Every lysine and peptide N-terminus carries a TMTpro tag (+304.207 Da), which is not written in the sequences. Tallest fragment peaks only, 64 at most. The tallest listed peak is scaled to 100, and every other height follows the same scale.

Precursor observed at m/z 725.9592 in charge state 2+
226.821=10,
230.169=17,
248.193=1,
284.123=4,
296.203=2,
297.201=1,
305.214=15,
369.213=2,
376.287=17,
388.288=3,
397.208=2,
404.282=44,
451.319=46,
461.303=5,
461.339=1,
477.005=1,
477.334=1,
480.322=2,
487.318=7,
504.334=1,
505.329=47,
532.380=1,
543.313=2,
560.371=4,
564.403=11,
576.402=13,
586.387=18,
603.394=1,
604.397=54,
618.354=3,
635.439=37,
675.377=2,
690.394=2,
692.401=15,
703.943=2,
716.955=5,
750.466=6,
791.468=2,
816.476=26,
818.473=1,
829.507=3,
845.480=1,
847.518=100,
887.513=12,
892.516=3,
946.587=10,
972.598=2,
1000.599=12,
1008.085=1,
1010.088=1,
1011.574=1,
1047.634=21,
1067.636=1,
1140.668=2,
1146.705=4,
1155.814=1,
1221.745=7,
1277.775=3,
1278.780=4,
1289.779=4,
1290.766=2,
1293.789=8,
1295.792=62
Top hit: VTVPDAIK, probability 0.99
PTMs: only the fixed ones
Calculated monoisotopic mass: 1449.9052 Da
Precursor mass error: -0.9 ppm
Intensity explained: 73%
Precursor neutral mass: 1449.904 Da
Peptide ends: one end was not made by the enzyme
Residues the ladder does not order: none
Annotation: 284.123 = int. PDA; 305.214 = cleaved tag; 376.287 = a1; 397.208 = int. PDAI; 404.282 = b1; 451.319 = y1; 477.334 = a2; 487.318 = b2-H2O; 505.329 = b2; 564.403 = y2; 576.402 = a3; 586.387 = b3-H2O; 604.397 = b3; 635.439 = y3; 716.955 = p-H2O²⁺; 750.466 = y4; 816.476 = b5; 829.507 = y5-H2O; 847.518 = y5; 887.513 = b6; 946.587 = y6; 972.598 = a7; 1000.599 = b7; 1047.634 = y7

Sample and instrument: Enzyme: trypsin. Data acquired on Orbitrap Fusion Lumos.